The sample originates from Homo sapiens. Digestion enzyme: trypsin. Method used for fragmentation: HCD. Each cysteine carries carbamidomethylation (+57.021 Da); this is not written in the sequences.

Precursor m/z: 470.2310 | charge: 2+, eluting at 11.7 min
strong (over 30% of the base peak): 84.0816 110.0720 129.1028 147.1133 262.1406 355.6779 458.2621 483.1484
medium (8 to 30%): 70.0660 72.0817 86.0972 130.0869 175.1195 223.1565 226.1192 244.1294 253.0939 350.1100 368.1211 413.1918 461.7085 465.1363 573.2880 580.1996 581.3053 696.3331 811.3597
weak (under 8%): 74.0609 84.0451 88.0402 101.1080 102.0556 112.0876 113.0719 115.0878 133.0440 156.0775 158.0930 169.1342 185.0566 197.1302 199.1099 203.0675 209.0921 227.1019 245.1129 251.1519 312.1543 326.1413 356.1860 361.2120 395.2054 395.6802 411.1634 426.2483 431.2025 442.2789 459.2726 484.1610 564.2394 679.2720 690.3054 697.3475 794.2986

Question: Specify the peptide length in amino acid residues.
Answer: A total of 8 residues.

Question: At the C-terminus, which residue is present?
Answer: Arginine, written R.

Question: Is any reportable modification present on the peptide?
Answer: The answer is no.

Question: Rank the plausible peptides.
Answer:
  KDDSVGYR - high

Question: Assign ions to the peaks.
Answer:
72.0817	imm. V
84.0816	imm. K-NH3
88.0402	imm. D
101.1080	a1
112.0876	imm. R-NH3
158.0930	y1-NH3
175.1195	y1
226.1192	b2-H2O
227.1019	b2-NH3
244.1294	b2
395.2054	y3
581.3053	y5
696.3331	y6
811.3597	y7

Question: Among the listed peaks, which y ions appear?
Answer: y1, y3, y5, y6 and y7.